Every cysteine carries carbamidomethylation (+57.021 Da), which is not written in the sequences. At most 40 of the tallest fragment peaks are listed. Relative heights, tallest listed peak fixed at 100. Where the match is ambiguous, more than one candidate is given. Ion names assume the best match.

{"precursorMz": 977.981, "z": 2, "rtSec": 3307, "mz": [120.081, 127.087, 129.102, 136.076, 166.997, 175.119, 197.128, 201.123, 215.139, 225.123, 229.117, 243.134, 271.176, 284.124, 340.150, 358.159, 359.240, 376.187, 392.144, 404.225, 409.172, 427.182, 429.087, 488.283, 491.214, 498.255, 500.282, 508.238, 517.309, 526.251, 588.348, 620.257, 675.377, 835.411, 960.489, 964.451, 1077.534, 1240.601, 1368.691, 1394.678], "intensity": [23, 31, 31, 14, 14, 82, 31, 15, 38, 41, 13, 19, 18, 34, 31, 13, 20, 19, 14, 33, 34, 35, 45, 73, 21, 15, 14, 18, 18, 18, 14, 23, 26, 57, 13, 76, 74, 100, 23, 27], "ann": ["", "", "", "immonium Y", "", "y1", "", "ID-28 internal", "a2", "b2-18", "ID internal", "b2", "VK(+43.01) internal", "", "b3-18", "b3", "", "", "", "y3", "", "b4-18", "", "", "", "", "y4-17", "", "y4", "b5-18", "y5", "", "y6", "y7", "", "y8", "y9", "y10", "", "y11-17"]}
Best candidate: EIDSVK(+43.01)YLECSALTQR
Conf.: confident
Modified residues: carbamylation on K6; Theoretical neutral mass: 1953.9466 Da; Backbone bonds with an ion: 11 of 15; Neutral mass: 1953.947 Da

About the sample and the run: The sample comes from Homo sapiens. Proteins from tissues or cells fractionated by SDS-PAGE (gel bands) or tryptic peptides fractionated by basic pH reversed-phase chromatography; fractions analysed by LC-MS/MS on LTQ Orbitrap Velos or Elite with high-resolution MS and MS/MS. The digesting enzyme was trypsin. For these spectra the fragmentation method was HCD.